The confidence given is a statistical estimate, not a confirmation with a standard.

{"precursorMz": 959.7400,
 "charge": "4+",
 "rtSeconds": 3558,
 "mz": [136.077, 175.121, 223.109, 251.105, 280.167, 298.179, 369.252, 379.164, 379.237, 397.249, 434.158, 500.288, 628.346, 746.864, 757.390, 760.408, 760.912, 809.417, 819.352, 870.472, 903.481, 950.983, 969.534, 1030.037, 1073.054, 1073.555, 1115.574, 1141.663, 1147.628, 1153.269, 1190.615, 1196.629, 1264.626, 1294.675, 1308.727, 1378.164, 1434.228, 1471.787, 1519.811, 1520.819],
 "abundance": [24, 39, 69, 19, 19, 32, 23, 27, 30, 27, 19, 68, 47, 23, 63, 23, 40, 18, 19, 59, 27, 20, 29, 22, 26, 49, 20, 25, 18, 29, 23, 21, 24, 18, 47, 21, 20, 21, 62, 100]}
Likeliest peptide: SYQLSSNLHFSLDVVSGTDGQ[+0.9840]KYPELVLEQPLDR (60%); else SYQLSSNLHFSLDVVSGTDGQKYPELVLEQPLDR picked at isotope +1 (30%)
From protein: Protocadherin gamma-A5 (PCDHGA5, Q9Y5G8); Residues: 169-202; Species: Homo sapiens
Marked peaks for the leading candidate:
175.121 → y1 +R
500.288 → y4 +PLD
628.346 → y5 +Q
757.390 → y6 +E
870.472 → y7 +L
969.534 → y8 +V
1308.727 → y11 +PEL
1471.787 → y12 +Y
950.983 → y16++
1030.037 → y18++ +GT
1073.555 → y19++ +S
1115.574 → y30+++
1153.269 → y31+++ +L
251.105 → b2 +SY
379.164 → b3 +Q
1264.626 → b11
746.864 → b13++ +LD
1519.811 → y27-H2O++
223.109 → a2
136.077 → immonium Y

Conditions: The sample was prepared from Homo sapiens. Protease used: trypsin. The peptide ions were fragmented by HCD.